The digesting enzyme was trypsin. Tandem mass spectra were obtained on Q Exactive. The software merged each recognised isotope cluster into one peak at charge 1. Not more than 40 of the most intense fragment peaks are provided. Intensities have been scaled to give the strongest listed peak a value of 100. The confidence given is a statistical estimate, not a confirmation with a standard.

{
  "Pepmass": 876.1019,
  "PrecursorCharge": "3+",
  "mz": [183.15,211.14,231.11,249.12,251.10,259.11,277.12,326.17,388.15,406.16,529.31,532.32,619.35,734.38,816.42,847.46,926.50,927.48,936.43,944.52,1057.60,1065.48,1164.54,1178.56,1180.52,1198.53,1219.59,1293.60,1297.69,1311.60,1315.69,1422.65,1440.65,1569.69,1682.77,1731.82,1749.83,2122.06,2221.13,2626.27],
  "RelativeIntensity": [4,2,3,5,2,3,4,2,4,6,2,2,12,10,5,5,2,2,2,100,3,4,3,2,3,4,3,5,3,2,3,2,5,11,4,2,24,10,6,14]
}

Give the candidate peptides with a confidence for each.
* EFEVGEDKYTIEEIPLDSGATRK, 99%

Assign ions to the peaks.
y5+ at 532.32, y6+ +S at 619.35, y7+ +D at 734.38, y8+ +L at 847.46, y9+ +P at 944.52, y10+ +I at 1057.60, y12+ +EE at 1315.69, y19+ at 2122.06, y20+ +V at 2221.13, b2+ +EF at 277.12, b3+ +E at 406.16, b10+ at 1198.53, b11+ +I at 1311.60, b12+ +E at 1440.65, b13+ +E at 1569.69, b14+ +I at 1682.77, y9-H2O+ at 926.50, y9-NH3+ at 927.48, b2-H2O+ at 259.11, b3-H2O+ at 388.15, b10-H2O+ at 1180.52, b11-H2O+ at 1293.60, b12-H2O+ at 1422.65, a2+ at 249.12, internal-IP-CO at 183.15, internal-IP at 211.14, internal-PLD at 326.17

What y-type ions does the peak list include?
y5, y6, y7, y8, y9, y10, y12, y19 and y20.

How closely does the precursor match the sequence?
With a calculated m/z of 876.1009, the error comes to +1.1 ppm.

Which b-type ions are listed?
b2, b3, b10, b11, b12, b13 and b14.